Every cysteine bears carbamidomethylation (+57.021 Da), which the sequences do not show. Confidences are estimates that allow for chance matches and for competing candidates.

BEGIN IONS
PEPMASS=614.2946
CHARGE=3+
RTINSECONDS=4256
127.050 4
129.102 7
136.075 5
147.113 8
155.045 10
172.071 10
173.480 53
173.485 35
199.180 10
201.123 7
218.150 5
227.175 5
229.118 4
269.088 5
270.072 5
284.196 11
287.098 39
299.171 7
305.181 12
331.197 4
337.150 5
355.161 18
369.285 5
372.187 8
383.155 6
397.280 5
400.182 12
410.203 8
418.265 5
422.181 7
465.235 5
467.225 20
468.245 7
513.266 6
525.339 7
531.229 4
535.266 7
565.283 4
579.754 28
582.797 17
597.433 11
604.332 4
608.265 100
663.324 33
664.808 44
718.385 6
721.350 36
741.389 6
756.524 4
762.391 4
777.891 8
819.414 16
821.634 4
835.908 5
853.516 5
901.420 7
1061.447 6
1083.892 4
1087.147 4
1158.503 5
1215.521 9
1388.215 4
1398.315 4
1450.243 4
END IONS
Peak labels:
147.113	y_1 +K
218.150	y_2 +A
305.181	y_3 +S
418.265	y_4 +L
604.332	y_6 +DA
741.389	y_7 +H
901.420	y_8 +C
1061.447	y_9 +C
531.229	y_9++
1158.503	y_10 +P
579.754	y_10++
1215.521	y_11 +G
608.265	y_11++
664.808	y_12++ +L
721.350	y_13++ +L
777.891	y_14++ +I
172.071	b_2 +GN
287.098	b_3 +D
400.182	b_4 +I
513.266	b_5 +L
129.102	y_1-H2O
201.123	y_2-NH3
155.045	b_2-NH3
269.088	b_3-H2O
270.072	b_3-NH3
383.155	b_4-NH3
372.187	a_4
199.180	int(IL-CO)
227.175	int(IL)
229.118	int(DI)
284.196	int(LLG)
397.280	int(ILLG)
Proposed sequence: GNDILLGPCCHDALSAK
P(correct): 0.99
Close rivals: n/a
Mods: only the fixed ones
Calculated mass: 1839.8608 Da
Mass error: +0.7 ppm
Intensity explained: 57%
Bonds covered: 14 of 16
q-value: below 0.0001
Protein: Isocitrate lyase (CHLRE_03g149250v5, A0A2K3DVM0)
Position in protein: 63-79
Protein's organism: Chlamydomonas reinhardtii
Residues the ladder does not order: G1-N2, D12-A13

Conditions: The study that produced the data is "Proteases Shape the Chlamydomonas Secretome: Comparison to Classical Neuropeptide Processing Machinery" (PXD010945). Origin (species): Chlamydomonas reinhardtii. Experimental condition: material: soluble secretome of mating gametes; extract: SDS-PAGE gel slice, tryptic digest. For digestion, trypsin was used. Data were collected with HCD fragmentation on Orbitrap Fusion.